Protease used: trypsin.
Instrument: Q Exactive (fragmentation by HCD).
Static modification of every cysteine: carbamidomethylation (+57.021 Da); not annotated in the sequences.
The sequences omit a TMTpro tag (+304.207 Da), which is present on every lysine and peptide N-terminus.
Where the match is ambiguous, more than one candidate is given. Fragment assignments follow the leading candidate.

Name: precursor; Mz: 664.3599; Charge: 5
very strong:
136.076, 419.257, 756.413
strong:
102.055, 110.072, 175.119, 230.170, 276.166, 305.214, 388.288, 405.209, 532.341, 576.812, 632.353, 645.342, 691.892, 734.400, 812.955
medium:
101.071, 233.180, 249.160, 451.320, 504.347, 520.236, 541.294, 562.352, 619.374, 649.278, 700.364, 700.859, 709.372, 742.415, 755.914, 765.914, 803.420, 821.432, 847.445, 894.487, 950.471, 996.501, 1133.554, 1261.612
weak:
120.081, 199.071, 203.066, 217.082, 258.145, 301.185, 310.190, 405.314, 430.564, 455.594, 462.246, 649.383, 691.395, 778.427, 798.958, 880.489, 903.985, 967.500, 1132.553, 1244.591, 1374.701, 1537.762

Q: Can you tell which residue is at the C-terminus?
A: R, that is, arginine.

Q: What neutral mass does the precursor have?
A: 3316.763 Da = 5 × (m/z − 1.00728).

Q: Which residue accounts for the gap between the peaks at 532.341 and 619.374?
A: Taking the difference yields 87.033, in agreement with serine (S), residue mass 87.032.

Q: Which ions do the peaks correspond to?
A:
- Q immonium, 101.071
- E immonium, 102.055
- H immonium, 110.072
- Y immonium, 136.076
- y1, 175.119
- int. SE-H2O, 199.071
- int. SD, 203.066
- int. SE, 217.082
- y2, 276.166
- cleaved tag, 305.214
- y3, 405.209
- b1, 419.257
- y8³⁺, 430.564
- a2, 504.347
- y4, 520.236
- b2, 532.341
- y6²⁺, 541.294
- int. EK, 562.352
- y7²⁺, 576.812
- b3, 619.374
- y8²⁺, 645.342
- y5, 649.278
- int. SEK, 649.383
- int. EKE, 691.395
- b7²⁺, 691.892
- y9-H2O²⁺, 700.364
- y9-NH3²⁺, 700.859
- y9²⁺, 709.372
- b4, 734.400
- b8²⁺, 756.413
- y10²⁺, 765.914
- int. SEKE, 778.427
- b5-H2O, 803.420
- b9²⁺, 812.955
- b5, 821.432
- y11²⁺, 847.445
- b10²⁺, 894.487
- y12²⁺, 903.985
- b6, 950.471

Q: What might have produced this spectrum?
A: NLSDSEKELYIQHAKEDETR
ID confidence: 99%

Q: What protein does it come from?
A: Transcription factor A, mitochondrial (TFAM, Q00059), residues 191 to 210.

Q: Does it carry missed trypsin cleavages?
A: Uncut after K7 and K15; total 2.

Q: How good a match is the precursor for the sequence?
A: m/z (calc) = 664.3617; error = -2.7 ppm.